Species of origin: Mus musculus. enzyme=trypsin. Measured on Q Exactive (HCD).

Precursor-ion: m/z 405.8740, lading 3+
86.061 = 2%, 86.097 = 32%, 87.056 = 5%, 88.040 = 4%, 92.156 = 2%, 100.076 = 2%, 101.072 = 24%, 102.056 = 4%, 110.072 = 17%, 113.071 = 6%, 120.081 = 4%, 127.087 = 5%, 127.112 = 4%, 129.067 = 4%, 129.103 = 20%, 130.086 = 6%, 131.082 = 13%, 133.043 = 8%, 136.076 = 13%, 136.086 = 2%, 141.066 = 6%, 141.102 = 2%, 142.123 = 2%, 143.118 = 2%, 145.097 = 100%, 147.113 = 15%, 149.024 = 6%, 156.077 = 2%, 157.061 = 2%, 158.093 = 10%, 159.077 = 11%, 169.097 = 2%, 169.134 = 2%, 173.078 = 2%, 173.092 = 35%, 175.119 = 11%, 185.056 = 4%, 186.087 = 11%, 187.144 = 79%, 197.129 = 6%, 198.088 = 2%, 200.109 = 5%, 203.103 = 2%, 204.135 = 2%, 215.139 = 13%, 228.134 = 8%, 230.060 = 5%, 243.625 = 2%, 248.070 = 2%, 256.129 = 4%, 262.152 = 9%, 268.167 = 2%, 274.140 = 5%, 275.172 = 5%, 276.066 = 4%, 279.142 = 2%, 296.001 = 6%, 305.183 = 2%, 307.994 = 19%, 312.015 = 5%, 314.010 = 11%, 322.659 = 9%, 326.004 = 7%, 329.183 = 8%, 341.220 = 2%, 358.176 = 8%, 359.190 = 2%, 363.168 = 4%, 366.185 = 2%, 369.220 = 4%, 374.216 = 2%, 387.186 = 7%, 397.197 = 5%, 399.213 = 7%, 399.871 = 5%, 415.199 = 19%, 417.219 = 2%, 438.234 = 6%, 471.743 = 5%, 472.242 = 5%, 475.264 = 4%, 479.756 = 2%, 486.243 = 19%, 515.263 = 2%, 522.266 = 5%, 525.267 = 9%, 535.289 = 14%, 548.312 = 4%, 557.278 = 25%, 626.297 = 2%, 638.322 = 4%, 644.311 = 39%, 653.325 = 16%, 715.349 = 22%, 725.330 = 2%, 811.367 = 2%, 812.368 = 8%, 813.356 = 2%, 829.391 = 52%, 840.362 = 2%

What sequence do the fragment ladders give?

The precursor ion (m/z 405.8740, charge 3+) has a neutral mass of 1214.600 Da.

y ions, from the C-terminus, starting at water plus a proton (19.018):
y1 175.119: +156.101 = R
y2 262.152: +87.033 = S
y3 399.213: +137.061 = H
y4 486.243: +87.030 = S
y5 557.278: +71.035 = A
y6 644.311: +87.033 = S
y7 715.349: +71.038 = A
y8 829.391: +114.042 = N
Spacing between the final y ion and MH+: 386.22 = an unresolved gap

Series: b; read from: N-terminus; start: a proton (1.007):
b2 173.092: +172.085 = a gap, perhaps A + T
b3 274.140: +101.048 = T

Between the cleavages of b 274.140 and y 829.391, by the precursor mass: 113.08 = L/I

Partial sequence: [gap 172.085]TLNASASHSR. L = Leu or Ile.

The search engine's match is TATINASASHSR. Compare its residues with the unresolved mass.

172.085 Da is TA, whose residues add up to 172.085.
The whole peptide comes to 1214.600 Da, against 1214.600 measured.

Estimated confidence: secure, 99%
Fragment assignments:
86.10 → imm(L/I)
87.06 → imm(N)
110.07 → imm(H)
131.08 → int(AS-CO)
141.07 → int(AS-H2O)
145.10 → a2
158.09 → y1-NH3
159.08 → int(AS)
173.09 → b2
175.12 → y1
186.09 → int(NA)
187.14 → int(TI-CO)
197.13 → int(TI-H2O)
200.11 → y3++
215.14 → int(TI)
228.13 → int(IN)
243.63 → y4++
256.13 → b3-H2O
262.15 → y2
274.14 → b3
279.14 → y5++
322.66 → y6++
329.18 → int(TIN)
358.18 → y7++
399.21 → y3
399.87 → prec-H2O+++
415.20 → y8++
471.74 → y9++
472.24 → y9++ iso1
486.24 → y4
522.27 → y10++
557.28 → y5
626.30 → y6-H2O
644.31 → y6
715.35 → y7
812.37 → y8-NH3
829.39 → y8